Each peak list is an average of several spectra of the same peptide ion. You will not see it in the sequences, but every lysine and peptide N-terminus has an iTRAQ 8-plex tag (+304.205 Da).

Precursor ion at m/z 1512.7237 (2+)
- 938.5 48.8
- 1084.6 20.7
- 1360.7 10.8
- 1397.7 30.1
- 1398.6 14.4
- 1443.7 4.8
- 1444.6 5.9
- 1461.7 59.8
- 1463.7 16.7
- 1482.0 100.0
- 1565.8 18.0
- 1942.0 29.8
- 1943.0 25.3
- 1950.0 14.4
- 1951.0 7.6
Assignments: b5 (938.5) | b9 (1461.7) | b13 (1942.0) | b9-H2O (1443.7) | b9-NH3 (1444.6) | b13 isotope (1943.0)
Best match: QYNLDNM(+15.99)M(+15.99)DGFYIAPAFMDK
Probability: 0.45
Next best: QYNLDNMM(+15.99)DGFYIAPAFM(+15.99)DK [0.10]; QYNLDNM(+15.99)MDGFYIAPAFM(+15.99)DK [0.05]
These differ only in where the modification sits.

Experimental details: The sample was sourced from Arabidopsis thaliana. Fragmentation was carried out by CID. Fragment masses are of low resolution, good to about 0.5 m/z.